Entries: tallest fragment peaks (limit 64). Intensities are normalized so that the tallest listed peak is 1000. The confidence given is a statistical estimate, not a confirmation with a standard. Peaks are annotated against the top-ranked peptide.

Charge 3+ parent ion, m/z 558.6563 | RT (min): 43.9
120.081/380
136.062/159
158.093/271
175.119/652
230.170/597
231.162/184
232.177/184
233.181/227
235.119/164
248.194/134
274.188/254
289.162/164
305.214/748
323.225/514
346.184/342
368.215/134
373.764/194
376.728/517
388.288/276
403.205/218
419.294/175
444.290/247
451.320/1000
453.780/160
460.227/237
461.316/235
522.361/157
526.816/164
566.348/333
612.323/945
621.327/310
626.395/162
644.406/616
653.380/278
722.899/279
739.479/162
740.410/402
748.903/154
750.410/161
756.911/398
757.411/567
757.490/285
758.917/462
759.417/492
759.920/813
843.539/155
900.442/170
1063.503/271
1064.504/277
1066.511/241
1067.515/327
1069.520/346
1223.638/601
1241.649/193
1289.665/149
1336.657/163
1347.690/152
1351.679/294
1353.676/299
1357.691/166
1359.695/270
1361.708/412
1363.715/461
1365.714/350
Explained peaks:
y1 451.32
y2 566.35
y3 653.38
y4 740.41
y5 900.44
b1 461.32
b1^2 231.16
b8 1223.64
b8^2 612.32
b3-NH3 644.41
b4-NH3 757.49
whole tag 305.21
Proposed sequence: (tmtpro)-RISIC(cam)SSDK(tmtpro)
Match probability: 0.99
Also possible: -
Modifications: a TMTpro tag on the N-terminus, carbamidomethylation on C5 and a TMTpro tag on K9; Calculated mass: 1672.9427 Da; Backbone bonds with an ion: 6 of 8; Protein: Histone deacetylase 1 (Hdac1, O09106); Residues: 404-412

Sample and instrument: Species sampled: Mus musculus. Recorded for this sample: run type: fraction series; material: leukemia cells from xenograft; health: CRLF2-rearranged Ph-like B-cell acute lymphoblastic leukemia; treatment: ruxolitinib in vivo; extract: TiO2 phosphopeptide enrichment; mixed channels: ruxolitinib 0, 3, 7, 28, 56 days in two xenograft models; fraction: 12. The protease here was trypsin. Fragmentation was carried out by HCD, with Q Exactive HF as the instrument.